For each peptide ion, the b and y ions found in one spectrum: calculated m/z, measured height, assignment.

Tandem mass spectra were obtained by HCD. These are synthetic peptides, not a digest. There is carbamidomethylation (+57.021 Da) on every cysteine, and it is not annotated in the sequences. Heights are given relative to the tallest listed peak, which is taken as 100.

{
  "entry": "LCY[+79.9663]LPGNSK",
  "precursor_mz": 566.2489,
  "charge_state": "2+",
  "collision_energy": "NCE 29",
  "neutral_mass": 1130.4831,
  "peak_list": [[147.11, 3, "y1"], [234.14, 7, "y2"], [274.12, 23, "b2"], [348.19, 4, "y3"], [405.21, 7, "y4"], [502.26, 100, "y5"], [509.71, 52, "y8 2+"], [517.15, 48, "b3"], [615.35, 23, "y6"], [630.24, 11, "b4"], [858.38, 51, "y7"], [1018.41, 21, "y8"]]
}

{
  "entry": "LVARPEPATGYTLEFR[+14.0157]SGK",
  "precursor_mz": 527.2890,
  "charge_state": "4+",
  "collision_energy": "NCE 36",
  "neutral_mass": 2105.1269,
  "peak_list": [[147.11, 9, "y1"], [204.13, 9, "y2"], [213.16, 21, "b2"], [220.65, 2, "b4 2+"], [291.17, 9, "y3"], [304.68, 2, "y5 2+"], [333.70, 2, "b6 2+"], [369.20, 6, "y6 2+"], [425.74, 21, "y7 2+"], [440.30, 9, "b4"], [461.28, 14, "y4"], [476.27, 25, "y8 2+"], [557.80, 10, "y9 2+"], [586.31, 17, "y10 2+"], [608.35, 65, "y5"], [632.00, 12, "y17 3+"], [636.83, 11, "y11 2+"], [665.02, 6, "y18 3+"], [666.39, 58, "b6"], [672.35, 5, "y12 2+"], [720.88, 7, "y13 2+"], [737.39, 100, "y6"], [823.43, 10, "b15 2+"], [834.48, 15, "b8"], [850.48, 74, "y7"], [935.53, 3, "b9"], [951.53, 68, "y8"], [1114.59, 8, "y9"], [1171.61, 14, "y10"], [1272.66, 3, "y11"]]
}

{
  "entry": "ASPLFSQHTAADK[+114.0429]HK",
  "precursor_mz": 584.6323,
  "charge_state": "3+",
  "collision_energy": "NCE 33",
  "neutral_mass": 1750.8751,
  "peak_list": [[147.11, 12, "y1"], [159.08, 16, "b2"], [256.13, 1, "b3"], [284.17, 8, "y2"], [356.69, 2, "y5 2+"], [369.21, 2, "b4"], [442.73, 3, "y7 2+"], [511.26, 9, "y8 2+"], [556.28, 2, "b11 2+"], [575.29, 5, "y9 2+"], [618.81, 23, "y10 2+"], [641.34, 8, "y4"], [692.34, 100, "y11 2+"], [712.37, 13, "y5"], [731.37, 5, "b7"], [748.88, 51, "y12 2+"], [783.41, 28, "y6"], [797.41, 46, "y13 2+"], [884.46, 27, "y7"], [1021.52, 14, "y8"], [1236.61, 2, "y10"]]
}

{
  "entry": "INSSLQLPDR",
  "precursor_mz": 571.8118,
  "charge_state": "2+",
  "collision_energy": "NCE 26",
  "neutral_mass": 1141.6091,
  "peak_list": [[175.12, 8, "y1"], [228.13, 42, "b2"], [290.15, 2, "y2"], [315.17, 11, "b3"], [371.22, 2, "y6 2+"], [387.20, 56, "y3"], [402.20, 6, "b4"], [458.25, 3, "y8 2+"], [500.28, 35, "y4"], [515.28, 9, "b5"], [628.34, 51, "y5"], [643.34, 6, "b6"], [741.43, 29, "y6"], [756.43, 5, "b7"], [828.46, 31, "y7"], [915.49, 100, "y8"], [1029.53, 32, "y9"]]
}

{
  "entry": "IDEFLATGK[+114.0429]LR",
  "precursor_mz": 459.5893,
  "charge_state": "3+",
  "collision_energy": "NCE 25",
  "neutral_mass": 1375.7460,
  "peak_list": [[175.12, 8, "y1"], [229.12, 34, "b2"], [265.67, 8, "y3 2+"], [288.20, 13, "y2"], [294.18, 13, "y4 2+"], [344.71, 36, "y5 2+"], [358.16, 13, "b3"], [380.23, 11, "y6 2+"], [436.77, 29, "y7 2+"], [505.23, 43, "b4"], [510.30, 15, "y8 2+"], [530.34, 15, "y3"], [574.82, 9, "y9 2+"], [587.36, 89, "y4"], [618.31, 14, "b5"], [632.34, 32, "y10 2+"], [688.41, 93, "y5"], [759.45, 100, "y6"], [872.53, 39, "y7"], [1019.60, 6, "y8"]]
}

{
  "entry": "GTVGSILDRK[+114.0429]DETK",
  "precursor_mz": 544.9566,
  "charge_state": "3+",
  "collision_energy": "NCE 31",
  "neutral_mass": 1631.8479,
  "peak_list": [[147.11, 3, "y1"], [159.08, 8, "b2"], [248.16, 7, "y2"], [377.20, 2, "y3"], [445.74, 2, "y6 2+"], [503.25, 2, "y7 2+"], [559.79, 6, "y8 2+"], [616.34, 6, "y9 2+"], [659.85, 18, "y10 2+"], [688.36, 100, "y11 2+"], [737.90, 48, "y12 2+"], [890.47, 2, "y6"], [1005.50, 1, "y7"]]
}

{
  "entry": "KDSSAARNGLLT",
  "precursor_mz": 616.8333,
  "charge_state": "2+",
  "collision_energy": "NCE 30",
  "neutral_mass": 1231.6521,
  "peak_list": [[120.07, 8, "y1"], [233.15, 13, "y2"], [244.13, 18, "b2"], [331.16, 5, "b3"], [418.19, 3, "b4"], [444.22, 5, "b9 2+"], [500.76, 54, "b10 2+"], [557.30, 100, "b11 2+"], [673.40, 5, "y6"], [716.37, 5, "b7"], [744.44, 10, "y7"], [815.47, 13, "y8"], [887.43, 3, "b9"], [902.51, 10, "y9"], [989.54, 44, "y10"], [1000.52, 18, "b10"], [1104.56, 49, "y11"], [1113.60, 5, "b11"]]
}

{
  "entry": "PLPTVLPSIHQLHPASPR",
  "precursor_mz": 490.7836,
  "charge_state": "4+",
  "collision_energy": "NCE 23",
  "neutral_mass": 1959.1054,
  "peak_list": [[211.14, 23, "b2"], [264.15, 8, "y5 2+"], [447.25, 13, "y12 3+"], [484.94, 3, "y13 3+"], [508.31, 5, "b5"], [517.96, 2, "y14 3+"], [521.78, 5, "y9 2+"], [527.29, 6, "y5"], [551.65, 3, "y15 3+"], [578.32, 4, "y10 2+"], [584.00, 100, "y16 3+"], [621.40, 3, "b6"], [621.69, 2, "y17 3+"], [621.84, 4, "y11 2+"], [664.35, 2, "y6"], [670.37, 49, "y12 2+"], [717.42, 2, "b13 2+"], [726.91, 9, "y13 2+"], [776.44, 8, "y14 2+"], [777.44, 3, "y7"], [826.97, 4, "y15 2+"]]
}

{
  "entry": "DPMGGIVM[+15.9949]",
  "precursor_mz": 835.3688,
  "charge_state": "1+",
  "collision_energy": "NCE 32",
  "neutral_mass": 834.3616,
  "peak_list": [[166.05, 42, "y1"], [213.09, 11, "b2"], [265.12, 76, "y2"], [344.13, 11, "b3"], [401.15, 13, "b4"], [458.17, 100, "b5"], [571.25, 90, "b6"], [670.32, 24, "b7"]]
}

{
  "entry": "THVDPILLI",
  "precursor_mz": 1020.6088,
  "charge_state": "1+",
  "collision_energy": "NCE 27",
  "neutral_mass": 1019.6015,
  "peak_list": [[239.11, 32, "b2"], [338.18, 30, "b3"], [453.21, 100, "b4"], [568.41, 30, "y5"], [663.35, 59, "b6"], [776.43, 94, "b7"], [889.51, 99, "b8"]]
}